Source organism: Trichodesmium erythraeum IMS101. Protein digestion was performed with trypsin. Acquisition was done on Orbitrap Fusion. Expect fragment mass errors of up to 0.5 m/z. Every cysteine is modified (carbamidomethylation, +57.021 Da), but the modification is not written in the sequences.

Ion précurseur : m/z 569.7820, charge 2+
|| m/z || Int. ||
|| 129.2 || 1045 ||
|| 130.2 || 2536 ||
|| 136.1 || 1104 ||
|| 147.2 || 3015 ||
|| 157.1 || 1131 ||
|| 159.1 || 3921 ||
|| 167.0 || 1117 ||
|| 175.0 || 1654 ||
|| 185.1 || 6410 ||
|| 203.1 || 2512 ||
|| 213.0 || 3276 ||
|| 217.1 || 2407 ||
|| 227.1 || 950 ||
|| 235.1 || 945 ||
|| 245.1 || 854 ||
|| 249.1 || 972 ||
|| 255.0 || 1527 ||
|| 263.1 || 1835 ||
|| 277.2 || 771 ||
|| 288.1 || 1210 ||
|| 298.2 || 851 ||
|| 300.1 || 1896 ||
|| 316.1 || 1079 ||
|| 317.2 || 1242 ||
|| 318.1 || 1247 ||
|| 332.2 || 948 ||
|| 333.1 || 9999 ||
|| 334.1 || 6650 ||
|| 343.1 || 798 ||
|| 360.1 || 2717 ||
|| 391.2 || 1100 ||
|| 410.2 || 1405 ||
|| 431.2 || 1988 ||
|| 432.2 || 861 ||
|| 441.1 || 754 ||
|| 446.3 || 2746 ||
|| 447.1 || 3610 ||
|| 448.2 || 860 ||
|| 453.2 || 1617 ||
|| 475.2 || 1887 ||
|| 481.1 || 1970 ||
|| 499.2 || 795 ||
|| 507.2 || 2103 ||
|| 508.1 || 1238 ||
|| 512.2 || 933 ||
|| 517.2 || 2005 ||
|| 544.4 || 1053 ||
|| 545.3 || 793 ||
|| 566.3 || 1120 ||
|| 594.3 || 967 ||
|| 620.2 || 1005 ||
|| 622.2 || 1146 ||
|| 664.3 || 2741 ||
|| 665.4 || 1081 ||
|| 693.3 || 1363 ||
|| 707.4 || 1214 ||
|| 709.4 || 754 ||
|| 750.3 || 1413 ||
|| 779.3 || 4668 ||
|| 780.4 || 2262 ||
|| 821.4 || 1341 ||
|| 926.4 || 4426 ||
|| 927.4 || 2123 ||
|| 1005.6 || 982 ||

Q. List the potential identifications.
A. DPFDFALWK
Conf.: confident

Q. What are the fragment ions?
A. 147.2 y1; 159.1 immonium W; 185.1 a2; 213.0 b2; 316.1 y2-NH3; 332.2 a3; 333.1 y2; 343.1 b3-NH3; 360.1 b3; 446.3 y3; 475.2 b4; 499.2 y4-H2O; 517.2 y4; 594.3 a5; 622.2 b5; 664.3 y5; 665.4 y5 isotope; 693.3 b6; 779.3 y6; 780.4 y6 isotope; 926.4 y7; 927.4 y7 isotope

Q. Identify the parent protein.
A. Cysteine--tRNA ligase (cysS, Q10XJ9), residues 183 to 191.